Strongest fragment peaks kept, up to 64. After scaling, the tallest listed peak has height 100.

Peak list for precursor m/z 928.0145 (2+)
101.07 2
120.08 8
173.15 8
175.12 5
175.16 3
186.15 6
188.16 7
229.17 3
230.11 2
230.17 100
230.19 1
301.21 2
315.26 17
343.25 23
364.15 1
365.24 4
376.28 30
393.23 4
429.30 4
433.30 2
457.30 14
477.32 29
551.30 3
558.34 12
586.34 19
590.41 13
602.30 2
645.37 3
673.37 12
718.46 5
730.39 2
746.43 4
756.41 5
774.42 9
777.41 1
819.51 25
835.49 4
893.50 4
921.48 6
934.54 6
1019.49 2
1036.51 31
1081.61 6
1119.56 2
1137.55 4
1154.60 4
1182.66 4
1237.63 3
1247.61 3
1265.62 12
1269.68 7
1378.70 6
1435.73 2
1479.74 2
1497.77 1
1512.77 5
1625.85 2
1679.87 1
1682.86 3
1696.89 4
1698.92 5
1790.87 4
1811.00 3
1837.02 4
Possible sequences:
* [TMT6plex]-LNESTFDTQITK[TMT6plex] (prob. 99%)
Elemental formula: C76[13C]8H137N17[15N]2O27 | Calculated monoisotopic mass: 1854.0140 Da | Precursor mass error: +0.2 ppm | Explained intensity: 82% | Cleavages seen: 11 of 11 | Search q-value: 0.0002 | Neutral mass: 1854.014 Da | Residues the ladder does not order: none
Ions assigned:
101.07 2 imm Q
120.08 8 imm F
173.15 8 unassigned
175.12 5 unassigned
175.16 3 unassigned
186.15 6 unassigned
188.16 7 unassigned
229.17 3 unassigned
230.11 2 TQ internal
230.17 100 cleaved tag
230.19 1 unassigned
301.21 2 unassigned
315.26 17 a1
343.25 23 b1
364.15 1 TFD internal
365.24 4 unassigned
376.28 30 y1
393.23 4 unassigned
429.30 4 a2
433.30 2 unassigned
457.30 14 b2
477.32 29 y2
551.30 3 unassigned
558.34 12 a3
586.34 19 b3
590.41 13 y3
602.30 2 unassigned
645.37 3 a4
673.37 12 b4
718.46 5 y4
730.39 2 unassigned
746.43 4 unassigned
756.41 5 b5-H2O
774.42 9 b5
777.41 1 unassigned
819.51 25 y5
835.49 4 unassigned
893.50 4 a6
921.48 6 b6
934.54 6 y6
1019.49 2 b7-NH3
1036.51 31 b7
1081.61 6 y7
1119.56 2 b8-H2O
1137.55 4 b8
1154.60 4 unassigned
1182.66 4 y8
1237.63 3 a9
1247.61 3 b9-H2O
1265.62 12 b9
1269.68 7 y9
1378.70 6 b10
1435.73 2 unassigned
1479.74 2 b11
1497.77 1 unassigned
1512.77 5 y11
1625.85 2 unassigned
1679.87 1 unassigned
1682.86 3 unassigned
1696.89 4 unassigned
1698.92 5 unassigned
1790.87 4 unassigned
1811.00 3 unassigned
1837.02 4 unassigned

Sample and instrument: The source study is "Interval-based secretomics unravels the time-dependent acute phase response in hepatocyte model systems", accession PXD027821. Taxon: Homo sapiens. The sample: material: secretome (cell culture supernatant). Digest: trypsin. Which instrument? Q Exactive.